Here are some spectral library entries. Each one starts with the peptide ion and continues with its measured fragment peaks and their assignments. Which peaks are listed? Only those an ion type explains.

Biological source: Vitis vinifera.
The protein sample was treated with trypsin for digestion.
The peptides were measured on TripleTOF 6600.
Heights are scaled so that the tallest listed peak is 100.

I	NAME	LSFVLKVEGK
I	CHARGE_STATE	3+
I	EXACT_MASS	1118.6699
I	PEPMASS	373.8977
503.803 : 100% [y9++]
460.289 : 38% [y8++]
207.113 : 26% [internal SF-CO]
673.430 : 24% [y6]
173.127 : 20% [a2]
235.106 : 16% [internal SF]
772.495 : 15% [y7]
386.746 : 14% [y7++]
201.124 : 14% [b2]
120.080 : 13% [imm. F]
560.342 : 13% [b5]
219.149 : 12% [internal FV-CO]
129.103 : 11% [y1-H2O]
204.134 : 11% [y2]
432.245 : 9% [y4]
334.174 : 8% [internal SFV]
387.253 : 5% [y7++ isotope]
247.146 : 5% [internal FV]
315.166 : 4% [y3-H2O]
333.176 : 4% [y3]
447.262 : 3% [b4]
242.184 : 2% [internal LK]
330.181 : 2% [b3-H2O]
341.253 : 2% [internal VLK]
335.173 : 2% [internal SFV isotope]
186.123 : 2% [y2-H2O]
147.113 : 1% [y1]
348.195 : 1% [b3]
542.333 : 1% [b5-H2O]
655.417 : 1% [y6-H2O]
280.682 : 1% [y5++]
367.904 : 1% [precursor-H2O+++]
414.238 : 1% [y4-H2O]
470.293 : 1% [internal LKVE]
//
Probability correct: 0.99

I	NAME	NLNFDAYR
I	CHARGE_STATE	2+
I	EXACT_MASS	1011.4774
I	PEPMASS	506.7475
785.352 : 100% [y6]
200.138 : 92% [a2]
671.315 : 31% [y5]
228.136 : 27% [b2]
409.218 : 20% [y3]
524.242 : 15% [y4]
768.325 : 12% [y6-NH3]
175.116 : 12% [y1]
342.183 : 9% [b3]
325.151 : 9% [b3-NH3]
672.330 : 8% [y5 isotope]
211.110 : 6% [b2-NH3]
338.182 : 3% [y2]
120.083 : 3% [imm. F]
136.075 : 3% [imm. Y]
392.190 : 3% [y3-NH3]
881.412 : 3% [y7-NH3]
321.154 : 2% [y2-NH3]
898.443 : 2% [y7]
377.141 : 2% [internal NFD]
497.743 : 2% [precursor-H2O++]
654.285 : 2% [y5-NH3]
//
Probability correct: 0.99

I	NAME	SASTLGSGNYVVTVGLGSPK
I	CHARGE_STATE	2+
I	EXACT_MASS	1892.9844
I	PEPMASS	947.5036
758.438 : 100% [y8]
1434.761 : 73% [y15]
558.332 : 68% [y6]
1290.720 : 68% [y13]
244.162 : 51% [y2]
956.553 : 51% [y10]
388.221 : 35% [y4]
857.506 : 35% [y9]
1291.707 : 35% [y13 isotope]
1417.735 : 35% [y15-NH3]
131.081 : 19% [a2]
187.141 : 19% [internal TL-CO]
215.142 : 19% [internal TL]
228.095 : 19% [b3-H2O]
442.229 : 19% [b5-H2O]
540.331 : 19% [y6-H2O]
661.312 : 19% [b8]
1119.625 : 19% [y11]
1360.736 : 19% [y14-NH3]
1377.699 : 19% [y14]
//
Probability correct: 0.99